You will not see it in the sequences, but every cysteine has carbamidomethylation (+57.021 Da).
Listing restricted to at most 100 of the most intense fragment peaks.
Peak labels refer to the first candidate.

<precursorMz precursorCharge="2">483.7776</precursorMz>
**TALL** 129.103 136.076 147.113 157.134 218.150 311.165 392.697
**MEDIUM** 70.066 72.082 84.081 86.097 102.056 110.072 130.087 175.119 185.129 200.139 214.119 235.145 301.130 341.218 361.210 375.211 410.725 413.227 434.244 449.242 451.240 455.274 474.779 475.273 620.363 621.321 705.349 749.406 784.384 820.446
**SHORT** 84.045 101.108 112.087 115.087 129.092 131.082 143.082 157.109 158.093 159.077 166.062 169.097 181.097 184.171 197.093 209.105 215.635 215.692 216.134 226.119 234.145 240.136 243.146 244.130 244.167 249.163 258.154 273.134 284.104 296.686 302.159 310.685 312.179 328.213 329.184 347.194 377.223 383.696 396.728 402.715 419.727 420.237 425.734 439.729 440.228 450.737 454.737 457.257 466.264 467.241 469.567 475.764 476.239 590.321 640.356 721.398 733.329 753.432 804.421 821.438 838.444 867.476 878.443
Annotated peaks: 129.10 = y1-H2O, 147.11 = y1, 218.15 = y2, 84.08 = K-NH3 immonium, 72.08 = V immonium, 110.07 = H immonium, 375.21 = b6²⁺, 86.10 = L/I immonium, 130.09 = y1-NH3, 749.41 = b6, 410.73 = b7²⁺, 434.24 = y7²⁺, 474.78 = precursor-H2O²⁺, 102.06 = E immonium, 200.14 = y2-H2O, 820.45 = b7, 214.12 = b2, 620.36 = b5, 101.11 = K immonium, 84.05 = E-H2O immonium, 112.09 = R-NH3 immonium, 329.18 = y3-H2O, 753.43 = y6, 425.73 = y7-NH3²⁺, 867.48 = y7, 310.69 = b5²⁺, 197.09 = b2-NH3, 347.19 = y3, 640.36 = y5, 377.22 = y6²⁺
Ranked matches:
- VNLRHEAK, 99%
Precursor error: -0.0 ppm; Species: Ectocarpus siliculosus

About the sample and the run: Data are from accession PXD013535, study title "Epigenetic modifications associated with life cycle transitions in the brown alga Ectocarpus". The analysed material came from Ectocarpus siliculosus. Sample conditions: strain: Ec32; material: histones from isolated nuclei; extract: acid-extracted histones, SDS-PAGE gel band, protease digest. Proteins were cut into peptides with trypsin. Tandem mass spectra were obtained on Q Exactive HF-X by means of HCD fragmentation.